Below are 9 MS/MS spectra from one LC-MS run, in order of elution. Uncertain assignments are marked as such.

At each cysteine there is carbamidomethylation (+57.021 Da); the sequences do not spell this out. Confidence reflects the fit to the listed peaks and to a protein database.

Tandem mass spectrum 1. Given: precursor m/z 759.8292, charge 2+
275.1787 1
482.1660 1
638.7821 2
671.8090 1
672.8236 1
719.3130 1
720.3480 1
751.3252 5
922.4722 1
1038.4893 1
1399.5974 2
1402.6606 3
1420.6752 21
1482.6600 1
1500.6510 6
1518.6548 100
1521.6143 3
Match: KGT(+79.97)DDSMTLQSQK
Confidence: about even
Ion assignments: 482.1660 b4 | 751.3252 precursor-17^2 | 922.4722 y8 | 1518.6548 precursor

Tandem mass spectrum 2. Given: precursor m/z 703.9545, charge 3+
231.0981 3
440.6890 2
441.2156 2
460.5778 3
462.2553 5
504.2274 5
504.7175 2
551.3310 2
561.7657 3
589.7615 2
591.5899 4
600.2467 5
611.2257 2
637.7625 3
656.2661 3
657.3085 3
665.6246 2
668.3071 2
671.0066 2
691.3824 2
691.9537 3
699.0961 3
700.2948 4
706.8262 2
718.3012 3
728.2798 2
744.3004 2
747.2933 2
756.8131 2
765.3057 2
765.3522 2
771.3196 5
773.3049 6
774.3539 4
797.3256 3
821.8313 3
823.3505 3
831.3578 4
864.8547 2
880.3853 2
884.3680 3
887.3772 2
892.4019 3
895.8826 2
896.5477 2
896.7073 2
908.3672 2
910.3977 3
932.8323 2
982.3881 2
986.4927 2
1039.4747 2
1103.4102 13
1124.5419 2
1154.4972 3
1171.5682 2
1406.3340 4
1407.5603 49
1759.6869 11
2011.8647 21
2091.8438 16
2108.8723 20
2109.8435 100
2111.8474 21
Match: (+42.01)-TTSHMNGHVTEES(+79.97)DSEVK
Confidence: more likely than not
Other contenders: (+42.01)-TTSHMNGHVT(+79.97)EESDSEVK, less likely
Ion assignments (first sequence): 462.2553 y4 | 504.2274 b9^2 | 600.2467 b5 | 656.2661 y17^3 | 706.8262 y13-98^2 | 718.3012 b13-98^2 | 747.2933 y13-17^2 | 771.3196 b7 | 884.3680 y16-98^2 | 908.3672 b8 | 932.8323 b16^2 | 982.3881 b17^2 | 1103.4102 y9 | 2109.8435 precursor

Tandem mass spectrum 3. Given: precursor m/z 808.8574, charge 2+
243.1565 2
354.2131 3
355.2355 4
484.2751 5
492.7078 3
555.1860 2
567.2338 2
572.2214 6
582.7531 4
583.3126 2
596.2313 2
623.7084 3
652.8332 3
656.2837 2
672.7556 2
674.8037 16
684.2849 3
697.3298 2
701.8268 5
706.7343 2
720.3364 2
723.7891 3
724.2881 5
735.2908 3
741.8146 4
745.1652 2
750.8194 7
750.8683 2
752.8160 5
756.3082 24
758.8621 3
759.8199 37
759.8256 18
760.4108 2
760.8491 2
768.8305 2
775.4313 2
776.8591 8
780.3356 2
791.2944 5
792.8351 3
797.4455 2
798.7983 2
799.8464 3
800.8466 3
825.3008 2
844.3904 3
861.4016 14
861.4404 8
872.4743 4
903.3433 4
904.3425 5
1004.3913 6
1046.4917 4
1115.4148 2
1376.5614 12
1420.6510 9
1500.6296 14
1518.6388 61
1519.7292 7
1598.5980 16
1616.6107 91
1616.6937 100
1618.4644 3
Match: LQLEETM(+15.99)PSPY(+79.97)GR
Confidence: about even
Other contenders: LQLEETM(+15.99)PS(+79.97)PYGR, less likely
Ion assignments (first sequence): 355.2355 b3 | 484.2751 b4 | 572.2214 y4 | 756.3082 y6 | 776.8591 precursor-64^2 | 799.8464 precursor-18^2 | 861.4016 b7 | 903.3433 y7 | 1004.3913 y8 | 1115.4148 y9-18 | 1616.6937 precursor

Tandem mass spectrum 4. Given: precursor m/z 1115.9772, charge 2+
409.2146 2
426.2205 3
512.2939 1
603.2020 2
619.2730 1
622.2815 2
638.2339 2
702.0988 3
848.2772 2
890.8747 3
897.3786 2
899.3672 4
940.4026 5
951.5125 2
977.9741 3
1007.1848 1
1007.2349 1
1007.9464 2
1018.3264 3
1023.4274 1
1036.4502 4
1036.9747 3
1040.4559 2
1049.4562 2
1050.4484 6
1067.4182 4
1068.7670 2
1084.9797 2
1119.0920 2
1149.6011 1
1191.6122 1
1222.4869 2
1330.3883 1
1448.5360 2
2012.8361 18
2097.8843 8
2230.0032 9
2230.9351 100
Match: FAPPVDRPAPTY(+79.97)SNM(+15.99)EEVD
Confidence: more likely than not
Other contenders: FAPPVDRPAPTYS(+79.97)NM(+15.99)EEVD, less likely
Ion assignments (first sequence): 512.2939 b5 | 638.2339 y5 | 951.5125 b9 | 1040.4559 b18-18^2 | 1049.4562 b18^2 | 1149.6011 b11 | 1448.5360 y12 | 2012.8361 y17 | 2097.8843 b18 | 2230.9351 precursor

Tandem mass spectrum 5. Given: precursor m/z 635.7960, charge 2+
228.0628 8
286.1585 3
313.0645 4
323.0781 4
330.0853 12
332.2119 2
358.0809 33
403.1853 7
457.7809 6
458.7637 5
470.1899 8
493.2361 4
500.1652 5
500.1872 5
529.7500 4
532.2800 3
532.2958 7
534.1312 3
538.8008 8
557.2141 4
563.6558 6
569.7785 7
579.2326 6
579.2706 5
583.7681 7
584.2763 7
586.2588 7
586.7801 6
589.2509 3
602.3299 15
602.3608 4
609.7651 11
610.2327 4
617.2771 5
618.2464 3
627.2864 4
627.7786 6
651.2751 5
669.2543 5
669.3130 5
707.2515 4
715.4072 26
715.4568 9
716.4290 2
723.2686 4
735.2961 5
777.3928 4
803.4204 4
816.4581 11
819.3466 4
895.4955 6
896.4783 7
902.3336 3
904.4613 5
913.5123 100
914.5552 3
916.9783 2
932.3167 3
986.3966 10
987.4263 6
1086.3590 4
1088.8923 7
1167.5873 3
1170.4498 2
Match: NY(+79.97)PTLANIER
Confidence: highly likely
Ion assignments: 330.0853 a2 | 358.0809 b2 | 569.7785 y9-18^2 | 602.3299 y5 | 627.2864 precursor-17^2 | 669.2543 b5 | 715.4072 y6 | 723.2686 b6-17 | 816.4581 y7 | 895.4955 y8-18 | 896.4783 y8-17 | 913.5123 y8

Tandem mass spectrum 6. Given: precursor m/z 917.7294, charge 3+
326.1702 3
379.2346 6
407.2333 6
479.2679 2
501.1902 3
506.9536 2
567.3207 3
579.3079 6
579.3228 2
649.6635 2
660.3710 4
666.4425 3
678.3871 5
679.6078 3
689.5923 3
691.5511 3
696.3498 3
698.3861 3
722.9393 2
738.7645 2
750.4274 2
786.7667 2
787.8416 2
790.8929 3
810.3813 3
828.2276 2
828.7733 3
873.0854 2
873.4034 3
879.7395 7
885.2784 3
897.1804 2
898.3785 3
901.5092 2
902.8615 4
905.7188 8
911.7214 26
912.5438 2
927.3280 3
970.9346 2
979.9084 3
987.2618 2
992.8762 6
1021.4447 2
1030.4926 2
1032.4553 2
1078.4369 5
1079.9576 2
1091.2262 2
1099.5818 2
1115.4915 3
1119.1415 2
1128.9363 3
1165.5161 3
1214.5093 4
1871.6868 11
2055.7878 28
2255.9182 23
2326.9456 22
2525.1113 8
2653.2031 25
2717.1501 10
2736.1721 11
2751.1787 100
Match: EPVVATVALTEARDS(+79.97)DSS(+79.97)DTDEKR
Confidence: less likely
Other contenders: EPVVATVALTEARDS(+79.97)DSSDT(+79.97)DEKR, less likely; EPVVATVALTEARDS(+79.97)DS(+79.97)SDTDEKR, less likely; EPVVATVALT(+79.97)EARDSDSS(+79.97)DTDEKR, less likely
Ion assignments (first sequence): 326.1702 b3 | 407.2333 b4-18 | 579.3079 b6-18 | 660.3710 b13-18^2 | 678.3871 b7-18 | 810.3813 b15^2 | 911.7214 precursor-18^3 | 927.3280 y15-18^2 | 992.8762 y16^2 | 1871.6868 y15 | 2055.7878 y17 | 2255.9182 y19 | 2326.9456 y20 | 2525.1113 y22 | 2751.1787 precursor

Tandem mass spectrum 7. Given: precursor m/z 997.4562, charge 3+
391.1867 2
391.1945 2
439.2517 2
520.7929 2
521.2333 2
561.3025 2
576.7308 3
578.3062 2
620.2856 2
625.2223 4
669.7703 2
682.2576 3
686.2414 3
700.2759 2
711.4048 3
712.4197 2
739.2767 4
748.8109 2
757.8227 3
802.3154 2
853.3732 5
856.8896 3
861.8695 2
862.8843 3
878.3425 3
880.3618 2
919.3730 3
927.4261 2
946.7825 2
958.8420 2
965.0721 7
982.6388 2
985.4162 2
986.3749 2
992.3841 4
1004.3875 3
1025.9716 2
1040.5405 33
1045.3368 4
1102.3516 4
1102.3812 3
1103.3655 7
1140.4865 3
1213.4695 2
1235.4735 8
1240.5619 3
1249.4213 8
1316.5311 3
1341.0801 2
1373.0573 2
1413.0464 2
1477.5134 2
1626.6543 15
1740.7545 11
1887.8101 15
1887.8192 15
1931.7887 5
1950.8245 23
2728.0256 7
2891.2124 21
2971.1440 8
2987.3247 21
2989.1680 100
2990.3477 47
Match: KEEPEPETEAVS(+79.97)SSQEIPTMPQPIEK
Confidence: less likely
Other contenders: KEEPEPETEAVSSS(+79.97)QEIPTMPQPIEK, less likely; KEEPEPETEAVSS(+79.97)SQEIPTMPQPIEK, less likely
Ion assignments (first sequence): 620.2856 b11^2 | 711.4048 y6 | 919.3730 b16^2 | 1025.9716 y18^2 | 1040.5405 y9 | 1140.4865 b10 | 1950.8245 b17 | 2990.3477 precursor

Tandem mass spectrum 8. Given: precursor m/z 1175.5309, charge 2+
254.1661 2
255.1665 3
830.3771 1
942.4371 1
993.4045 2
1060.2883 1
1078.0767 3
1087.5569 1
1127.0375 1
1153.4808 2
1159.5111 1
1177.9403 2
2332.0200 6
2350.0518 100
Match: RPPS(+79.97)PDVIVLSDNEQPSS(+79.97)PR
Confidence: about even
Other contenders: RPPS(+79.97)PDVIVLSDNEQPS(+79.97)SPR, less likely; RPPS(+79.97)PDVIVLS(+79.97)DNEQPSSPR, less likely
Ion assignments (first sequence): 254.1661 b2 | 942.4371 b8 | 2350.0518 precursor

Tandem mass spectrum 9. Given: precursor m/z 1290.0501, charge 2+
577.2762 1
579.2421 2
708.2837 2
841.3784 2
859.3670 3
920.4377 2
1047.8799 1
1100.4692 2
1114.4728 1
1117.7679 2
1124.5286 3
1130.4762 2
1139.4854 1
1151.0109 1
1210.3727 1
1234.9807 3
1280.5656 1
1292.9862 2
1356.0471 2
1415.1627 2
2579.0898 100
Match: SVDPTQTEY(+79.97)QGMIEIVEEGDMK
Confidence: about even
Other contenders: SVDPTQT(+79.97)EYQGMIEIVEEGDMK, less likely
Ion assignments (first sequence): 579.2421 y5 | 708.2837 y6 | 920.4377 y8 | 1130.4762 y19-18^2 | 1139.4854 y19^2 | 2579.0898 precursor

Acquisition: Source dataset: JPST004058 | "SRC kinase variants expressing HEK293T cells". Species: Homo sapiens. The sample: strain: HEK293T; material: cell lysate; extract: TiO2 phosphopeptide enrichment. The digesting enzyme was trypsin.